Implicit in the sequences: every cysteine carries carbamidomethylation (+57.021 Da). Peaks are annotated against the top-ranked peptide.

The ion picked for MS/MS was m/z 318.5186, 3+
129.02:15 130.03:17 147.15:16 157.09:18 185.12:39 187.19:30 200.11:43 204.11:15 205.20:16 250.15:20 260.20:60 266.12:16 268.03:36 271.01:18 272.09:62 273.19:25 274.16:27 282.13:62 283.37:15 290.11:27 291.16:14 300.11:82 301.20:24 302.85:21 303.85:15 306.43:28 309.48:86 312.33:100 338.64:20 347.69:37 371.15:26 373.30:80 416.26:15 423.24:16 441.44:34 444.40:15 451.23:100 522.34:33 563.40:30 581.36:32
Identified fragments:
  147.15 y1 +K
  260.20 y2 +I
  373.30 y3 +L
  444.40 y4 +A
  266.12 y5 2+ +S
  423.24 b4
  581.36 b6 +SA
  347.69 b7 2+ +L
  129.02 y1-H2O
Sequence: DHVASALIK - very strong, 99%
Precursor mass error: -0.2 ppm
Intensity explained: 21%
Bonds covered: 5 of 8
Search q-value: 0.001
Source protein: 5-methyltetrahydropteroyltriglutamate--homocysteine methyltransferase (metE, A6QE38)
Residues whose order the peaks leave open: D1-A4

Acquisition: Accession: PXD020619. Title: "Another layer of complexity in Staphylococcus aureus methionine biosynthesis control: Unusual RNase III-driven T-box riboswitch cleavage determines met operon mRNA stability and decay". Origin (species): Staphylococcus aureus subsp. aureus str. Newman. The protein sample was treated with trypsin for digestion. Fragmentation type: CID. The fragment scans are low resolution (about ±0.5 m/z).